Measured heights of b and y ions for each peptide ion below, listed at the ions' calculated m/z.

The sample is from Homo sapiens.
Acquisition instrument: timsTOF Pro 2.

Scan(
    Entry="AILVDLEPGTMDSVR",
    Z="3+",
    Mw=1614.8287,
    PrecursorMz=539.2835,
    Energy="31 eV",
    peakList=[(298.213,348,"b3"),(304.147,269,"y5++"),(354.671,375,"y6++"),(361.219,316,"y3"),(397.281,221,"b4"),(431.708,973,"y8++"),(476.246,590,"y4"),(512.308,511,"b5"),(607.287,563,"y5"),(625.392,122,"b6"),(708.334,539,"y6"),(754.435,225,"b7"),(765.356,999,"y7"),(862.409,590,"y8"),(991.451,389,"y9"),(1104.535,312,"y10"),(1219.562,215,"y11")]
)

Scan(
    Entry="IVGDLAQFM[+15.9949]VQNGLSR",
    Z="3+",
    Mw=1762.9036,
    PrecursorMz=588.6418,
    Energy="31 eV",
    peakList=[(262.151,171,"y2"),(270.181,205,"b3"),(375.235,102,"y3"),(385.208,219,"b4"),(432.257,276,"y4"),(460.735,125,"y8++"),(498.292,63,"b5"),(534.269,243,"y9++"),(546.299,627,"y5"),(569.329,344,"b6"),(598.298,115,"y10++"),(633.817,202,"y11++"),(674.358,999,"y6"),(697.388,313,"b7"),(773.426,274,"y7"),(776.383,193,"y14++"),(825.917,107,"y15++"),(844.456,123,"b8"),(920.462,411,"y8"),(991.492,135,"b9"),(1067.530,283,"y9"),(1090.560,106,"b10"),(1195.589,160,"y10"),(1266.626,75,"y11"),(1389.683,89,"b13")]
)

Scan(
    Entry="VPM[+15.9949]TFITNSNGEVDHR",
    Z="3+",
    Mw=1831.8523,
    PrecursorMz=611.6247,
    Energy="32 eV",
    peakList=[(312.178,773,"y2"),(427.205,646,"y3"),(592.280,932,"b5"),(621.297,400,"y11++"),(655.316,859,"y5"),(705.364,952,"b6"),(712.337,999,"y6"),(806.412,819,"b7"),(826.380,146,"y7"),(867.399,353,"y15++"),(913.412,486,"y8"),(1007.487,939,"b9"),(1128.503,719,"y10"),(1178.551,753,"b11")]
)

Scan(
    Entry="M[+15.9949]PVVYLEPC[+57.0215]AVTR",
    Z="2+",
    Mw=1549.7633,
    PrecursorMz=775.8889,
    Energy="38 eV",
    peakList=[(276.167,918,"y2"),(344.164,719,"b3"),(443.232,500,"b4"),(606.296,545,"b5"),(606.303,550,"y5"),(703.356,805,"y6"),(719.380,240,"b6"),(832.398,601,"y7"),(848.422,510,"b7"),(945.475,999,"b8"),(945.482,749,"y8"),(1108.546,449,"y9"),(1207.614,255,"y10"),(1306.682,510,"y11")]
)

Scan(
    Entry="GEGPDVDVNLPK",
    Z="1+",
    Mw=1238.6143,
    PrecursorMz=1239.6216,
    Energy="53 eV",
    peakList=[(357.250,383,"y3"),(471.293,356,"y4"),(555.241,999,"b6"),(784.456,807,"y7"),(883.379,547,"b9"),(996.463,390,"b10"),(996.536,855,"y9"),(1053.557,534,"y10"),(1093.516,999,"b11")]
)